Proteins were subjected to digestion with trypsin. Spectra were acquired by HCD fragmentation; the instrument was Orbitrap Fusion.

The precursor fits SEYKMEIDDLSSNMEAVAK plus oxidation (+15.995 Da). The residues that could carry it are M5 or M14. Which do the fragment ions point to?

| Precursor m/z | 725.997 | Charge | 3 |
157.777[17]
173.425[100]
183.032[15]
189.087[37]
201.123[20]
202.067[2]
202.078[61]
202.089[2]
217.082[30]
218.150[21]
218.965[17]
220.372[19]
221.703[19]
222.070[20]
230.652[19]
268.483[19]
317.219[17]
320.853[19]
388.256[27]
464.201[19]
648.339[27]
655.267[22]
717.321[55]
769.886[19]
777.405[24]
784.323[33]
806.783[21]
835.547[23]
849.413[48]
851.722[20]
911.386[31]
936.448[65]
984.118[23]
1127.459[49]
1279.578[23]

Placement on M5 fits y8 at 849.413, y9 at 936.448 and b9 at 1127.459; placement on M14 does not. The modification sits at M5, so the peptide is SEYKM[+15.9949]EIDDLSSNMEAVAK.

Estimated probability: 0.99
Matched peaks: y9 at 936.448 | b9 at 1127.459 | y8 at 849.413 | a2 at 189.087 | b6 at 784.323 | b2 at 217.082 | y4 at 388.256 | y6 at 648.339 | y12 at 1279.578 | y2 at 218.150 | y2-NH3 at 201.123 | y3 at 317.219